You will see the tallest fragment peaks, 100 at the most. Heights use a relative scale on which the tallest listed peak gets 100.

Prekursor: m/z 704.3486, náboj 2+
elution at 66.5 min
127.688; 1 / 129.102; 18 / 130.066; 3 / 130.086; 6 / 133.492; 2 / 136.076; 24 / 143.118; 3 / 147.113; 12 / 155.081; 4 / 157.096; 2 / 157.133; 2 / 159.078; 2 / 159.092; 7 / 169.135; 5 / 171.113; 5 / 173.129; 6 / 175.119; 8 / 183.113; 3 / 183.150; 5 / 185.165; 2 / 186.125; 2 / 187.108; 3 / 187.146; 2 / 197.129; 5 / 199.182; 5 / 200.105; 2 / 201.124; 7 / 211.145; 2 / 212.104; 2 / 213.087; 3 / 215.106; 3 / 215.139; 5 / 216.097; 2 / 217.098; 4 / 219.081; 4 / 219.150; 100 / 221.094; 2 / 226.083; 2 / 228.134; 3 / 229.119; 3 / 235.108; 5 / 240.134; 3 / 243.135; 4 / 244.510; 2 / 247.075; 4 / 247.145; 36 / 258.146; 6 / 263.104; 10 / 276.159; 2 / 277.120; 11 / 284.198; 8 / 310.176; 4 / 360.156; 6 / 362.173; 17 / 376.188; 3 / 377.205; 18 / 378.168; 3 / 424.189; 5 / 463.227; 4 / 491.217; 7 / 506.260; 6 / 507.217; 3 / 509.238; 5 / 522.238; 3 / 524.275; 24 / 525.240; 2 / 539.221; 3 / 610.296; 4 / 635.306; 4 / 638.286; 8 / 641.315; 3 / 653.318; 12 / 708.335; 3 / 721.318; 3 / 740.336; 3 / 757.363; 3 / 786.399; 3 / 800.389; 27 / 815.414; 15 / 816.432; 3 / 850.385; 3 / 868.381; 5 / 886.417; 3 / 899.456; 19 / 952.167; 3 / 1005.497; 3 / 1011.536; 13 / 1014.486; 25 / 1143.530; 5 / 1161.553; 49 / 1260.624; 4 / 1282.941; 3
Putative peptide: not identified

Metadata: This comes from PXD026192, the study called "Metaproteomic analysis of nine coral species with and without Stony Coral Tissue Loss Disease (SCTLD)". Recorded for this sample: organism: Pseudodiploria clivosa; material: coral nubbin (tissue with skeleton). Digestion enzyme: trypsin. The data come from Orbitrap Fusion Lumos.